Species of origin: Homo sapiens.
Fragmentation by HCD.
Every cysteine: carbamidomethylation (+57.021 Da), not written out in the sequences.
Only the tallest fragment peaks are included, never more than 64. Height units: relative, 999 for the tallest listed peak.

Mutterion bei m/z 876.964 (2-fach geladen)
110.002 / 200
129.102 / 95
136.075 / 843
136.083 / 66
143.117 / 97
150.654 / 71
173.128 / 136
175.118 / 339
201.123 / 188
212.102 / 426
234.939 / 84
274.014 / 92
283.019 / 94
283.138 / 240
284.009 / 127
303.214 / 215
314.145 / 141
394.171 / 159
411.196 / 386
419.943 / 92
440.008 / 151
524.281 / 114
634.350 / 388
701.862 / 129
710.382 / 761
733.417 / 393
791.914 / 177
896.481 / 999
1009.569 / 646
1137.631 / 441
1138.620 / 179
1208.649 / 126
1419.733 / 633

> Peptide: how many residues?
15 amino acid residues.

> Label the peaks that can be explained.
896.481 is y7, 136.075 is Imm-Y, 710.382 is y12 2+, 1009.569 is y8, 1137.631 is y9, 212.102 is internal PN, 733.417 is y6, 634.350 is y5, 411.196 is internal PNAQ, 175.118 is y1, 283.138 is internal PNA, 303.214 is y2, 201.123 is internal VT, 791.914 is y13 2+, 314.145 is internal NAQ, 173.128 is internal VT-CO, 701.862 is y12-NH3 2+, 1208.649 is y10, 524.281 is internal PNAQI, 143.117 is a2

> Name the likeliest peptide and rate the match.
GIYPNAQIYVTTEKR (almost certain, 99%)

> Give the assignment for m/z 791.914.
The ion observed at m/z 791.914 is y13 2+. It represents the last 13 residues (YPNAQIYVTTEKR), charge 2+.